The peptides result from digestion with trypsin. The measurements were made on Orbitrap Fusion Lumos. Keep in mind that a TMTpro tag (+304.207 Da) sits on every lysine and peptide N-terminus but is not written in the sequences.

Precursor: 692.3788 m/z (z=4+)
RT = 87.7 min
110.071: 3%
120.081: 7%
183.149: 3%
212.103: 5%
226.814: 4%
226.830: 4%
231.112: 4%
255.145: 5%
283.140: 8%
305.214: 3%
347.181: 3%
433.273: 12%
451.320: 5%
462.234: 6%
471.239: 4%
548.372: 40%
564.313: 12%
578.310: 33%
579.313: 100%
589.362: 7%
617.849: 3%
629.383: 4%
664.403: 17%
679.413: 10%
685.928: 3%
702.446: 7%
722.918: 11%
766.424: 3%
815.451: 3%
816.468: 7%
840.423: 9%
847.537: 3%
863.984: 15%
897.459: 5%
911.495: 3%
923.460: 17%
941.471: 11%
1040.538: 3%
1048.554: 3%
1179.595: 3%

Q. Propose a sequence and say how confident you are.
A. QMEFTVPGGAPITGFLHMPK
Reliability: 0.99
Not ruled out: n/a

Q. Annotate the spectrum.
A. {"110.071": "H immonium", "120.081": "F immonium", "212.103": "int. PGG", "283.140": "int. PGGA", "305.214": "cleaved tag", "433.273": "b1", "451.320": "y1", "548.372": "y2", "564.313": "b2", "617.849": "y8^2", "679.413": "y3", "722.918": "y10^2", "815.451": "y13^2", "816.468": "y4", "840.423": "b4", "863.984": "y14^2", "923.460": "b5-H2O", "941.471": "b5", "1040.538": "b6"}

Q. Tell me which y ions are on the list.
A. y1, y2, y3, y4, y8, y10, y13 and y14.